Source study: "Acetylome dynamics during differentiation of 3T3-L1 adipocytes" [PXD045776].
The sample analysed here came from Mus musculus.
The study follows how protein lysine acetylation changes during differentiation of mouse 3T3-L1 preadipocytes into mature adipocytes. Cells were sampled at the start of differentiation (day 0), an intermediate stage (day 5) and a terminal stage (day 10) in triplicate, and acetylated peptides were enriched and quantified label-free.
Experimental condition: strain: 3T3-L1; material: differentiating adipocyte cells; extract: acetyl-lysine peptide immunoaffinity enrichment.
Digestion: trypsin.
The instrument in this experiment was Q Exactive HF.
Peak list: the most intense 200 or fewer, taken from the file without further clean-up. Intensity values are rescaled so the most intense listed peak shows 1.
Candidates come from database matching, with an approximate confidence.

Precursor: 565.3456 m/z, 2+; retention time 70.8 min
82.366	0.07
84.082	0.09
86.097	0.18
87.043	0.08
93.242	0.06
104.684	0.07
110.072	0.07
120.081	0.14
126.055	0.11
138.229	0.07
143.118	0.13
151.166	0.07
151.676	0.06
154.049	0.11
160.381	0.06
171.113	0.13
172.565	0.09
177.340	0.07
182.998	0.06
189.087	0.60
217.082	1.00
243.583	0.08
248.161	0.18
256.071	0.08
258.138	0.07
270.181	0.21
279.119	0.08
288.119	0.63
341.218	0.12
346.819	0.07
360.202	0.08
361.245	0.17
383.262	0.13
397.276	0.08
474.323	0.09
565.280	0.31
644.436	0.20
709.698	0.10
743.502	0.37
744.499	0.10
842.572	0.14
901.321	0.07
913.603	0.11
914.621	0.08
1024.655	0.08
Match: SEAVVAVLLTK
Est. probability: 0.99
Calculated monoisotopic mass: 1128.6754 Da
Bonds covered: 7 of 10
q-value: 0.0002
Source protein: Fatty acid synthase (Fasn, P19096)
Position in protein: 225-235
Precursor neutral mass: 1128.677 Da
Stretches of unproven order: S1-E2, A6-V7, T10-K11
Fragment assignments: imm(K-NH3) 84.082, imm(L/I) 86.097, internal-AV-CO 143.118, internal-AV 171.113, a_2 189.087, b_2 217.082, y_2 248.161, internal-AVV 270.181, b_3 288.119, internal-AVVA 341.218, y_3 361.245, internal-VAVL 383.262, y_4 474.323, y_6 644.436, y_7 743.502, y_7 isotope 744.499, y_8 842.572, y_9 913.603